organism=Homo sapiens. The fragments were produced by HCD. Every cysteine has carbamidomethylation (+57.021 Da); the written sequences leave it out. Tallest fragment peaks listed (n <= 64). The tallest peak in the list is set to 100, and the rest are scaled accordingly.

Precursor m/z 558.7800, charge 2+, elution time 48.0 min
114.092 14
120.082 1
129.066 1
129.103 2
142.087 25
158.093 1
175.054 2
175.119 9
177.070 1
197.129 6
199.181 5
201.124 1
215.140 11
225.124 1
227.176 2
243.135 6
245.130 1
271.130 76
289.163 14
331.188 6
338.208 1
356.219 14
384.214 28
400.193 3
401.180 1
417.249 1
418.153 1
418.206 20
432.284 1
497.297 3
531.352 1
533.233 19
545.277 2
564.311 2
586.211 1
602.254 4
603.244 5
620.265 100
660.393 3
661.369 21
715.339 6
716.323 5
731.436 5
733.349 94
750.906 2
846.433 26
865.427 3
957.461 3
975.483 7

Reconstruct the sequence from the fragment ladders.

The precursor m/z of 558.7800 at charge 2+ translates to a neutral mass of 1115.545 Da.

We read the y series from the C-terminus, starting from water plus a proton (19.018):
y1 175.119: +156.101 = R
y2 289.163: +114.044 = N
y3 418.206: +129.043 = E
y4 533.233: +115.027 = D
y5 620.265: +87.032 = S
y6 733.349: +113.084 = L/I
y7 846.433: +113.084 = L/I
y8 975.483: +129.050 = E
What is left from the last y ion to MH+: 141.07 = V with the terminal +42.01

b series, reading in from the N-terminus, initial value a proton (1.007):
b1 142.087: +141.080 = V with the terminal +42.01
b2 271.130: +129.043 = E
b3 384.214: +113.084 = L/I
b4 497.297: +113.083 = L/I

The peptide that matches is (+42.01)-VEILSDENR, with a calculated mass of 1115.546 Da. These steps cannot tell L from I.

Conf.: 0.99
Assignments:
  114.09 a1
  142.09 b1
  158.09 y1-NH3
  175.12 y1
  199.18 int. IL-CO
  201.12 int. LS
  227.18 int. IL
  243.14 a2
  271.13 b2
  289.16 y2
  356.22 a3
  384.21 b3
  400.19 y3-H2O
  401.18 y3-NH3
  418.21 y3
  497.30 b4
  533.23 y4
  602.25 y5-H2O
  603.24 y5-NH3
  620.27 y5
  715.34 y6-H2O
  716.32 y6-NH3
  733.35 y6
  846.43 y7
  957.46 y8-H2O
  975.48 y8